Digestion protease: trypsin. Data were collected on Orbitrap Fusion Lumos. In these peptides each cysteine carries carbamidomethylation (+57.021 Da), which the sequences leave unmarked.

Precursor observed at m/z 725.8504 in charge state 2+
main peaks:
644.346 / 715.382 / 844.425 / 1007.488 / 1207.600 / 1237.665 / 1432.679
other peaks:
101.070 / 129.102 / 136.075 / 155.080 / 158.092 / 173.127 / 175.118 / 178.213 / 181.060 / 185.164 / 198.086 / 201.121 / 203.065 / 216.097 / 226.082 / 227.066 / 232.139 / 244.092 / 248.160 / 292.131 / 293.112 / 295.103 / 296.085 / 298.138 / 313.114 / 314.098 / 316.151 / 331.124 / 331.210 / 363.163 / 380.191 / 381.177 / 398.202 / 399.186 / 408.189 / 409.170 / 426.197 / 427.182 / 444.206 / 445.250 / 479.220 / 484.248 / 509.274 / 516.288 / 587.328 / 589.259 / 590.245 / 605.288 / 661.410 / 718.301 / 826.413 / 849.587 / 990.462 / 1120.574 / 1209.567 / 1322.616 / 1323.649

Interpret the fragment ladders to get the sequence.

The uncharged mass of the precursor at m/z 725.8504 (2+) is 1449.686 Da.

The y ladder begins at 19.018 (water plus a proton) and is read from the C-terminus:
y1 175.118: +156.100 = R
y2 232.139: +57.021 = G
y3 331.210: +99.071 = V
y4 445.250: +114.040 = N
y5 516.288: +71.038 = A
y6 587.328: +71.040 = A
y7 644.346: +57.018 = G
y8 715.382: +71.036 = A
y9 844.425: +129.043 = E
y10 1007.488: +163.063 = Y
y11 1120.574: +113.086 = L/I
y12 1207.600: +87.026 = S
y13 1322.616: +115.016 = D
MH+ exceeds the last y ion by 128.08, corresponding to Q

With a proton (1.007) as the starting point, the b ladder from the N-terminus reads:
b2 244.092: +243.085 = a gap that could be D + Q, or E + N, or G + W
b3 331.124: +87.032 = S
b4 444.206: +113.082 = L/I

Sequence matched: QDSLYEAGAANVGR (theoretical mass 1449.685 Da). Telling L from I takes more than these masses.

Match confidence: 0.99
Assignments: 101.070 -> a1, 136.075 -> immonium Y, 158.092 -> y1-NH3, 173.127 -> int(SL-CO), 175.118 -> y1, 201.121 -> int(SL), 203.065 -> int(DS), 216.097 -> a2, 226.082 -> b2-H2O, 227.066 -> b2-NH3, 232.139 -> y2, 244.092 -> b2, 293.112 -> int(YE), 298.138 -> int(DSL-H2O), 313.114 -> b3-H2O, 314.098 -> b3-NH3, 316.151 -> int(DSL), 331.124 -> b3, 331.210 -> y3, 426.197 -> b4-H2O, 427.182 -> b4-NH3, 444.206 -> b4, 445.250 -> y4, 516.288 -> y5, 587.328 -> y6, 589.259 -> b5-H2O, 590.245 -> b5-NH3, 644.346 -> y7, 715.382 -> y8, 718.301 -> b6-H2O, 826.413 -> y9-H2O, 844.425 -> y9, 990.462 -> y10-NH3, 1007.488 -> y10, 1120.574 -> y11, 1207.600 -> y12, 1322.616 -> y13